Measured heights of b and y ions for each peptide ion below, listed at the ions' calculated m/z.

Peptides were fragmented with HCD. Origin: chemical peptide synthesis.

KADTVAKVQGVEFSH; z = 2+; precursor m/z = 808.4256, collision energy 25
m/z 156.077; i 999; ann y1
m/z 243.109; i 666; ann y2
m/z 390.177; i 333; ann y3
m/z 515.282; i 333; ann b5
m/z 744.378; i 333; ann y14(2+)
m/z 813.483; i 333; ann b8
m/z 902.437; i 333; ann y8
m/z 1101.569; i 666; ann y10
m/z 1460.774; i 333; ann b14

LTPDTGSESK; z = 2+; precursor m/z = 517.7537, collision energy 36
m/z 147.113; i 150; ann y1
m/z 215.139; i 340; ann b2
m/z 234.145; i 350; ann y2
m/z 363.187; i 30; ann y3
m/z 410.688; i 829; ann y8(2+)
m/z 450.219; i 60; ann y4
m/z 507.241; i 190; ann y5
m/z 608.289; i 889; ann y6
m/z 723.316; i 709; ann y7
m/z 820.368; i 999; ann y8

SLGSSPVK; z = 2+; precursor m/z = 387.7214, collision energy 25
m/z 147.113; i 20; ann y1
m/z 201.123; i 170; ann b2
m/z 343.234; i 70; ann y3
m/z 344.205; i 30; ann y7(2+)
m/z 430.266; i 30; ann y4
m/z 517.298; i 30; ann y5
m/z 574.320; i 999; ann y6
m/z 687.404; i 20; ann y7

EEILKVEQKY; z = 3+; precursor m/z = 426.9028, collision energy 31
m/z 182.081; i 290; ann y1
m/z 259.092; i 100; ann b2
m/z 310.176; i 280; ann y2
m/z 333.676; i 30; ann y5(2+)
m/z 372.177; i 20; ann b3
m/z 397.724; i 889; ann y6(2+)
m/z 438.235; i 150; ann y3
m/z 454.266; i 999; ann y7(2+)
m/z 485.266; i 80; ann b8(2+)
m/z 510.808; i 290; ann y8(2+)
m/z 567.277; i 170; ann y4
m/z 575.329; i 20; ann y9(2+)
m/z 666.346; i 450; ann y5
m/z 794.441; i 230; ann y6
m/z 907.525; i 70; ann y7

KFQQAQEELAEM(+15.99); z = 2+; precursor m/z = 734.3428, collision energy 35
m/z 166.053; i 999; ann y1
m/z 276.171; i 30; ann b2
m/z 295.096; i 210; ann y2
m/z 366.133; i 140; ann y3
m/z 366.195; i 20; ann b6(2+)
m/z 404.229; i 90; ann b3
m/z 430.717; i 30; ann b7(2+)
m/z 479.217; i 30; ann y4
m/z 495.238; i 30; ann b8(2+)
m/z 532.288; i 50; ann b4
m/z 603.325; i 90; ann b5
m/z 731.383; i 80; ann b6
m/z 860.426; i 120; ann b7
m/z 989.469; i 260; ann b8
m/z 1102.553; i 90; ann b9
m/z 1173.590; i 70; ann b10
m/z 1302.632; i 20; ann b11

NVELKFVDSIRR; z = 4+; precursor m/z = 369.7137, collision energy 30
m/z 175.119; i 120; ann y1
m/z 214.119; i 60; ann b2
m/z 266.172; i 440; ann y4(2+)
m/z 292.674; i 10; ann b5(2+)
m/z 323.685; i 180; ann y5(2+)
m/z 340.870; i 20; ann y8(3+)
m/z 373.219; i 310; ann y6(2+)
m/z 378.565; i 30; ann y9(3+)
m/z 434.579; i 270; ann b11(3+)
m/z 446.754; i 999; ann y7(2+)
m/z 454.602; i 20; ann y11(3+)
m/z 510.801; i 120; ann y8(2+)
m/z 531.336; i 60; ann y4
m/z 567.343; i 120; ann y9(2+)
m/z 631.864; i 60; ann y10(2+)
m/z 646.363; i 50; ann y5
m/z 651.364; i 10; ann b11(2+)
m/z 745.432; i 20; ann y6
m/z 892.500; i 10; ann y7

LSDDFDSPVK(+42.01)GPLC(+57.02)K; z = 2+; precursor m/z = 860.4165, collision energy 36
m/z 147.113; i 60; ann y1
m/z 201.123; i 190; ann b2
m/z 307.143; i 639; ann y2
m/z 316.150; i 80; ann b3
m/z 420.228; i 60; ann y3
m/z 431.177; i 150; ann b4
m/z 470.768; i 60; ann y8(2+)
m/z 517.280; i 509; ann y4
m/z 574.302; i 999; ann y5
m/z 578.246; i 20; ann b5
m/z 693.273; i 20; ann b6
m/z 744.407; i 649; ann y6
m/z 843.476; i 90; ann y7
m/z 940.528; i 509; ann y8
m/z 1027.560; i 260; ann y9
m/z 1142.587; i 160; ann y10
m/z 1289.656; i 40; ann y11
m/z 1404.683; i 20; ann y12

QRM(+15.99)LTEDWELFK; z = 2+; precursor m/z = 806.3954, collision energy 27
m/z 147.113; i 452; ann y1
m/z 285.167; i 83; ann b2
m/z 294.181; i 999; ann y2
m/z 407.265; i 488; ann y3
m/z 432.202; i 36; ann b3
m/z 445.705; i 36; ann b7(2+)
m/z 536.308; i 107; ann y4
m/z 538.745; i 119; ann b8(2+)
m/z 545.286; i 24; ann b4
m/z 603.266; i 630; ann b9(2+)
m/z 646.334; i 48; ann b5
m/z 659.808; i 297; ann b10(2+)
m/z 722.387; i 678; ann y5
m/z 733.343; i 107; ann b11(2+)
m/z 742.366; i 24; ann y11(2+)
m/z 837.414; i 107; ann y6
m/z 890.404; i 606; ann b7
m/z 966.457; i 48; ann y7
m/z 1067.504; i 59; ann y8
m/z 1076.483; i 166; ann b8
m/z 1180.589; i 48; ann y9
m/z 1205.526; i 535; ann b9
m/z 1318.610; i 511; ann b10
m/z 1327.624; i 48; ann y10
m/z 1465.678; i 214; ann b11

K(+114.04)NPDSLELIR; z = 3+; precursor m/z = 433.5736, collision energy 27
m/z 175.119; i 260; ann y1
m/z 288.203; i 220; ann y2
m/z 328.654; i 40; ann b5(2+)
m/z 357.188; i 170; ann b2
m/z 401.287; i 569; ann y3
m/z 530.330; i 999; ann y4
m/z 569.268; i 70; ann b4
m/z 643.414; i 190; ann y5
m/z 656.300; i 370; ann b5
m/z 730.446; i 310; ann y6
m/z 769.384; i 120; ann b6
m/z 845.473; i 60; ann y7
m/z 898.427; i 40; ann b7

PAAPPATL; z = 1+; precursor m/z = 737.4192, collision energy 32
m/z 169.097; i 60; ann b2
m/z 233.150; i 20; ann y2
m/z 240.134; i 50; ann b3
m/z 337.187; i 100; ann b4
m/z 401.239; i 100; ann y4
m/z 434.240; i 10; ann b5
m/z 498.292; i 999; ann y5
m/z 505.277; i 50; ann b6
m/z 569.329; i 50; ann y6
m/z 606.325; i 30; ann b7

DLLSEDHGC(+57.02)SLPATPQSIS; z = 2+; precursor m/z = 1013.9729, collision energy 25
m/z 219.134; i 10; ann y2
m/z 229.118; i 30; ann b2
m/z 342.202; i 10; ann b3
m/z 434.225; i 20; ann y4
m/z 531.277; i 999; ann y5
m/z 632.325; i 170; ann y6
m/z 662.796; i 10; ann b12(2+)
m/z 698.314; i 20; ann b13(2+)
m/z 748.838; i 70; ann b14(2+)
m/z 797.364; i 20; ann b15(2+)
m/z 800.415; i 589; ann y8
m/z 810.363; i 30; ann b7
m/z 861.394; i 40; ann b16(2+)
m/z 867.384; i 20; ann b8
m/z 904.910; i 100; ann b17(2+)
m/z 913.499; i 30; ann y9
m/z 961.452; i 30; ann b18(2+)
m/z 1027.415; i 60; ann b9
m/z 1114.447; i 80; ann b10
m/z 1227.531; i 579; ann b11
m/z 1324.584; i 10; ann b12
m/z 1395.621; i 90; ann b13
m/z 1496.669; i 110; ann b14